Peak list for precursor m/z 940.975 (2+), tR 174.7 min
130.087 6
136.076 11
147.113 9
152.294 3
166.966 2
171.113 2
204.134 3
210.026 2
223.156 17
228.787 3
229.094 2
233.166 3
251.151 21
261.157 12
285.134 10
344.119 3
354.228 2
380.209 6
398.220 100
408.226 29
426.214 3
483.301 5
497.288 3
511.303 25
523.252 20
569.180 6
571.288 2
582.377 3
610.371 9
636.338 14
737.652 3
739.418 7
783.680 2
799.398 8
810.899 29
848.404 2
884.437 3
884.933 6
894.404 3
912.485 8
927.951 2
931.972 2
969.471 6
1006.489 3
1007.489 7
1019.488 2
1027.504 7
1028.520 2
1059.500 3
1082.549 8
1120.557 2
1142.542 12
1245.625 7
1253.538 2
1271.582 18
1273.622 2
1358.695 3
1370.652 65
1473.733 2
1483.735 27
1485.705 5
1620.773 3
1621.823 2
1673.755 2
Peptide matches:
1. IFHIVEDDLYIDFGGK [near certain]
Elemental formula: C89H129N19O26; Calculated monoisotopic mass: 1879.9356 Da; Share of listed intensity explained: 86%; Backbone bonds with an ion: 15 of 15; Protein: Small ribosomal subunit protein bS1m (Mrps28, Q9CY16); Protein positions: 103-118; Precursor neutral mass: 1879.935 Da
Identified fragments:
130.087 y1-NH3
136.076 imm Y
147.113 y1
204.134 y2
223.156 int. HI-CO
233.166 a2
251.151 int. HI
261.157 b2
285.134 int. FH
380.209 b3-H2O
398.220 b3
408.226 y4
497.288 int. FHIV
511.303 b4
523.252 y5
582.377 a5
610.371 b5
636.338 y6
739.418 b6
799.398 y7
810.899 b13(2+)
884.437 y15(2+)
884.933 y15(2+) M+1
912.485 y8
931.972 prec-H2O(2+)
969.471 b8
1027.504 y9
1082.549 b9
1142.542 y10
1245.625 b10
1271.582 y11
1358.695 b11
1370.652 y12
1473.733 b12
1483.735 y13
1620.773 b13

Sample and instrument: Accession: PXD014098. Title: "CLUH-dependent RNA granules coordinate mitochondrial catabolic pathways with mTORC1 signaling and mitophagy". Sample species: Mus musculus. Sample conditions: material: primary hepatocytes; genotype: liver-specific Cluh knockout. Proteolysis was carried out with trypsin. Spectra from Q Exactive, fragmentation method HCD.